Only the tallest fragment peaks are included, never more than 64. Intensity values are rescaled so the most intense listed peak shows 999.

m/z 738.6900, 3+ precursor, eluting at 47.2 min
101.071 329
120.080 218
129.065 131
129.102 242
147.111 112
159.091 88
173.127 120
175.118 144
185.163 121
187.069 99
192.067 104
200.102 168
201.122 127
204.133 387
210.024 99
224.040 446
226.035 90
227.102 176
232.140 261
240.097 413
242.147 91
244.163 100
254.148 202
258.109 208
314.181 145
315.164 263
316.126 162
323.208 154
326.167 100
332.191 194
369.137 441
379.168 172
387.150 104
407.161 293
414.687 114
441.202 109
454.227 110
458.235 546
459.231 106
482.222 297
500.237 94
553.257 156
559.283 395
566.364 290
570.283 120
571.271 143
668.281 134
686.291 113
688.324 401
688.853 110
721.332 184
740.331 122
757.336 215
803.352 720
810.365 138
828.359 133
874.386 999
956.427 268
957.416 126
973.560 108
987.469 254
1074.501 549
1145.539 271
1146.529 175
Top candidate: EQELADAAQLASLADETPEGR
Probability: 0.99
Other possibilities: none close
PTMs: none | Formula: C91H148N26O38 | Calculated mass: 2213.0448 Da | Precursor mass error: +1.5 ppm | Matched intensity: 61% | Bond coverage: 17 of 20 | Precursor neutral mass: 2213.048 Da
Identified fragments: y1 = 175.118, y2 = 232.140, y4 = 458.235, y5 = 559.283, y6 = 688.324, y7 = 803.352, y8 = 874.386, y9 = 987.469, y10 = 1074.501, y11 = 1145.539, b2 = 258.109, b3 = 387.150, b4 = 500.237, b5 = 571.271, b6 = 686.291, b7 = 757.336, b9 = 956.427, y4-NH3 = 441.202, b2-H2O = 240.097, b3-H2O = 369.137, b4-H2O = 482.222, b5-H2O = 553.257, b6-H2O = 668.281, b8-H2O = 810.365, SL-CO internal = 173.127, AD internal = 187.069, AQ internal = 200.102, SL internal = 201.122, PE internal = 227.102, QL internal = 242.147, Imm-Q = 101.071

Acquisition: Enzymatic digestion was performed using trypsin. Acquisition instrument: Q Exactive HF.